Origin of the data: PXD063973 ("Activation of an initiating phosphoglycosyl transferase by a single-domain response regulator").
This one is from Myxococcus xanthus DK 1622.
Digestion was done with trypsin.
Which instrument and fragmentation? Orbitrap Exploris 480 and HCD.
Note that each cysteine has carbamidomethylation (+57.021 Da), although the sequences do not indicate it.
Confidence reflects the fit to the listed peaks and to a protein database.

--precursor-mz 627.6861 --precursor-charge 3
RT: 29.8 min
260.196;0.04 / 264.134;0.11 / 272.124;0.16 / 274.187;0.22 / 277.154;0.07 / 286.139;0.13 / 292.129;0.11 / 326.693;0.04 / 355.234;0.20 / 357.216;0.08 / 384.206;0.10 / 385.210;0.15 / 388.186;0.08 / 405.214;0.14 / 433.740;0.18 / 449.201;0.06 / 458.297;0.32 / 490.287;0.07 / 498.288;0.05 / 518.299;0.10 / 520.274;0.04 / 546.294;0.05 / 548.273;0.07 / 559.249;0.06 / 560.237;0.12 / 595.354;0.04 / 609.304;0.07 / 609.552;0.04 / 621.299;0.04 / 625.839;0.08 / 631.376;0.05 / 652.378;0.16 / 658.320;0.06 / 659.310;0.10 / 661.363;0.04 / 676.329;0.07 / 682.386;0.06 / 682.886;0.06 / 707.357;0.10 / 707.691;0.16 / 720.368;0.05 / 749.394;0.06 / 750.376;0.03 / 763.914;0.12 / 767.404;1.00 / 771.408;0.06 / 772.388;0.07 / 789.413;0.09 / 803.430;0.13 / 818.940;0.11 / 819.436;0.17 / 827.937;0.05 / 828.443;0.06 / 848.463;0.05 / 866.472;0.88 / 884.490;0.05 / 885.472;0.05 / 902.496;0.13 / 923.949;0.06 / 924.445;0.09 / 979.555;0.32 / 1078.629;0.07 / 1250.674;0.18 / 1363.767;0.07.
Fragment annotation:
- 260.196: y2 +IK
- 458.297: y4 +PT
- 595.354: y5 +H
- 652.378: y6 +G
- 326.693: y6++
- 767.404: y7 +N[+0.9840]
- 384.206: y7++
- 866.472: y8 +V
- 433.740: y8++
- 979.555: y9 +I
- 490.287: y9++
- 1078.629: y10 +V
- 1250.674: y12 +GD
- 625.839: y12++
- 1363.767: y13 +L
- 682.386: y13++
- 763.914: y14++ +Y
- 827.937: y15++ +Q
- 884.490: y16++ +L
- 355.234: b3 +LLQ
- 518.299: b4 +Y
- 631.376: b5 +L
- 803.430: b7 +GD
- 902.496: b8 +V
- 749.394: y7-H2O
- 750.376: y7-NH3
- 848.463: y8-H2O
- 818.940: y15-H2O++
- 819.436: y15-NH3++
- 885.472: b8-NH3
- 264.134: int(QY-CO)
- 272.124: int(GDV)
- 277.154: int(YL)
- 286.139: int(LGD)
- 292.129: int(QY)
- 385.210: int(LGDV)
- 405.214: int(LQY)
- 449.201: int(YLGD)
- 682.886: y13++ isotope
- 828.443: y15++ isotope
Proposed peptides:
  LLQYLGDVIVN[+0.9840]GHPTIK: 0.99
PTMs: deamidation on N11 | Share of listed intensity explained: 76% | Protein: Pyruvate carboxylase (pyc, Q1D5L2) | Order taken from the database: G6-D7, P14-T15, I16-K17